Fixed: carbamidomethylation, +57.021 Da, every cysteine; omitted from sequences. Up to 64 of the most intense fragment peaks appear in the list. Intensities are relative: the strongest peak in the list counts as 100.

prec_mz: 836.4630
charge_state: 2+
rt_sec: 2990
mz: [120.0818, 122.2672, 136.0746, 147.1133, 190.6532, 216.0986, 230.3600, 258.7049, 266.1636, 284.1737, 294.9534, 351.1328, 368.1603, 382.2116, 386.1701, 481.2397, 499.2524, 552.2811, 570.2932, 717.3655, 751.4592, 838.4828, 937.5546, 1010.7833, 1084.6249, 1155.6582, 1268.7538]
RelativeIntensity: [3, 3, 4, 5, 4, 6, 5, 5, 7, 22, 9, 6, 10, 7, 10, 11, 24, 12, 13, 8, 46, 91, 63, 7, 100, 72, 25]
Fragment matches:
ion	m/z
y10	1084.6249
y8	838.4828
y11	1155.6582
y9	937.5546
y7	751.4592
y12	1268.7538
b6-H2O	499.2524
y2	284.1737
b7-H2O	570.2932
b5-H2O	386.1701
b8-H2O	717.3655
y2-H2O	266.1636
internal TGG	216.0986
y1	147.1133
immonium F	120.0818
Best candidate: STGGTLAFVSPSLAVHK
How sure: 99%
PTMs: none
Error: +7.3 ppm
Bond coverage: 8 of 16
Source protein: Transcriptional repressor p66-alpha (GATAD2A, Q86YP4)
Taxon: Homo sapiens

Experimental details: Species of origin: Homo sapiens. Which fragmentation method? HCD.